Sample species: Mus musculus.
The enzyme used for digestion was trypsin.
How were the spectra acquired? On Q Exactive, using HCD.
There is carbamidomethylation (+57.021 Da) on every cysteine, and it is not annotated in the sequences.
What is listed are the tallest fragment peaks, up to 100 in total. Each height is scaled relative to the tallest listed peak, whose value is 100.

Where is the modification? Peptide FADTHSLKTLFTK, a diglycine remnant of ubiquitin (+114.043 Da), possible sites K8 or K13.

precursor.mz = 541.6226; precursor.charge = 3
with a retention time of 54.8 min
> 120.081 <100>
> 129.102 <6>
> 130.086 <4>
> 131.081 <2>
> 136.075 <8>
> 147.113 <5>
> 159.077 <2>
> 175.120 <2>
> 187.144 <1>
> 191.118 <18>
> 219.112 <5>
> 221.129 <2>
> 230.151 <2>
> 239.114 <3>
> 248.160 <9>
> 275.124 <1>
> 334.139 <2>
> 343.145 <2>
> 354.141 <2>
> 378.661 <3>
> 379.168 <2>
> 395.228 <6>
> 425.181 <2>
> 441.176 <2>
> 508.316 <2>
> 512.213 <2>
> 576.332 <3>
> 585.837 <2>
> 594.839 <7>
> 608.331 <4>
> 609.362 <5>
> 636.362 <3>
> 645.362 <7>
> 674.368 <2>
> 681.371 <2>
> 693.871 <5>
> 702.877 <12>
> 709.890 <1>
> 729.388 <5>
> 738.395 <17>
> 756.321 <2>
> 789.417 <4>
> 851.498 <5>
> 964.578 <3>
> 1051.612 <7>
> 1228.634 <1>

The assignment to K8 agrees with y1 at 147.113, y2 at 248.160 and y3 at 395.228, while the assignment to K13 does not. The residue carrying it is K8: FADTHSLK[GG]TLFTK.

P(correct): 99%
Fragment matches: imm. F = 120.081, a2 = 191.118, y12^2 = 738.395, y11^2 = 702.877, y2 = 248.160, y10^2 = 645.362, y8 = 1051.612, y9^2 = 594.839, y1-H2O = 129.102, y3 = 395.228, y1 = 147.113, b2 = 219.112, y5 = 609.362, y12-H2O^2 = 729.388, y6 = 851.498, y11-H2O^2 = 693.871, y1-NH3 = 130.086, y7 = 964.578, y10-H2O^2 = 636.362, internal TH = 239.114, y4 = 508.316, y2-H2O = 230.151, y9-H2O^2 = 585.837, b3 = 334.139, internal DTH = 354.141, b10 = 1228.634